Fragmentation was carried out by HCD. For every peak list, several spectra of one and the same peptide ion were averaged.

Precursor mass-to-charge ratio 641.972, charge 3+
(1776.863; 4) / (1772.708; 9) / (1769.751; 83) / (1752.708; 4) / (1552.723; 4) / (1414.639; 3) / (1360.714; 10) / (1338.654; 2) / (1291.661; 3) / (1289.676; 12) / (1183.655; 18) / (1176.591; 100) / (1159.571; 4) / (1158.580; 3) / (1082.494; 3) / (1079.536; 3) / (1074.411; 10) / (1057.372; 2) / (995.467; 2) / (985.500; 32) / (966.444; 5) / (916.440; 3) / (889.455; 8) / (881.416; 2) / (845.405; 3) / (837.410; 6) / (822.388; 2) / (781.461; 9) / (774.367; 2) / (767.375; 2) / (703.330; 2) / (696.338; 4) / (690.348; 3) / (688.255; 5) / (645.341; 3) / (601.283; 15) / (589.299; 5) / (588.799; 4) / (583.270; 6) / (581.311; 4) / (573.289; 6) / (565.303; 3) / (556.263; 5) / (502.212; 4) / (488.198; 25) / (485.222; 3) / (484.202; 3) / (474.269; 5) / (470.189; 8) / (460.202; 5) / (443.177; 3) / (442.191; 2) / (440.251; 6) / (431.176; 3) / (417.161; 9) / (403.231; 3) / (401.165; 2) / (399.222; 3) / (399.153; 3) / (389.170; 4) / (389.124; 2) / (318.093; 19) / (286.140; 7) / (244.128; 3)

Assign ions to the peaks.
403.23 y4, 474.27 y5, 589.30 y6, 690.35 y7, 837.41 y8, 966.44 y9, 1079.54 y10, 1176.59 y11, 588.80 y11²⁺, 1289.68 y12, 645.34 y12²⁺, 1360.71 y13, 1776.86 y17, 244.13 y2-NH3, 1158.58 y11-H2O, 1159.57 y11-NH3, 286.14 int. DVA, 318.09 int. SDD, 399.22 int. DVAL, 401.17 int. DDVA, 417.16 int. SDDV, 703.33 int. PLEFTD

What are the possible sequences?
M(+15.99)SDDVALPLEFTDAAANK
How sure: high

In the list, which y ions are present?
y4, y5, y6, y7, y8, y9, y10, y11, y12, y13 and y17.

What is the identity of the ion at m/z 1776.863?
You are looking at y17 at m/z 1776.863, which corresponds to the last 17 residues (SDDVALPLEFTDAAANK), charge 1+.